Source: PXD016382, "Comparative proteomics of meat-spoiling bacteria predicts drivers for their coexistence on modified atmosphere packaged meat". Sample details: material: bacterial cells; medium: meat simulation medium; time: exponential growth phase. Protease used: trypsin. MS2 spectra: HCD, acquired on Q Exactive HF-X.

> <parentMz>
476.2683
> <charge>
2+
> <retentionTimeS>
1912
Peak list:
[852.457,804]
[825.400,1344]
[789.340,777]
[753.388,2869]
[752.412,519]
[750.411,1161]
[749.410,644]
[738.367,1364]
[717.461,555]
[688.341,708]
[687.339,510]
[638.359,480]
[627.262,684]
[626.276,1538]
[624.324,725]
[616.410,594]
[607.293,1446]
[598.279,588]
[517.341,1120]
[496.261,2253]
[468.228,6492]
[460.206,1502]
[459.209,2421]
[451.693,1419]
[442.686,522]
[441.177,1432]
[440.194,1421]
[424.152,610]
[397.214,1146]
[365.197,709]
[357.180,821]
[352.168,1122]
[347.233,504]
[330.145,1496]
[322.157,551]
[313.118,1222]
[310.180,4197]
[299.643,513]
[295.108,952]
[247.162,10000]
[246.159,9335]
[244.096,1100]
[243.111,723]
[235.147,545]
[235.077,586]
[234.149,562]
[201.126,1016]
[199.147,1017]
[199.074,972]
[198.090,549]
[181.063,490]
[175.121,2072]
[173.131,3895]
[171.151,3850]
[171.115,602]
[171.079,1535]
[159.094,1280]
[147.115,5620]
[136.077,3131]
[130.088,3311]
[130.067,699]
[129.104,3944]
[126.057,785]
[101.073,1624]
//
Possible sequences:
#1 VVDQIYSK (confidence 0.99)
Theoretical neutral mass: 950.5073 Da | Mass error: +15.5 ppm | Explained intensity: 27% | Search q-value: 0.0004 | Observed mass: 950.522 Da
Fragment annotation: 147.115 -> y1, 234.149 -> y2, 397.214 -> y3, 638.359 -> y5, 753.388 -> y6, 852.457 -> y7, 199.147 -> b2, 129.104 -> y1-H2O, 130.088 -> y1-NH3, 171.151 -> a2, 357.180 -> int DQI, 101.073 -> imm(Q), 136.077 -> imm(Y)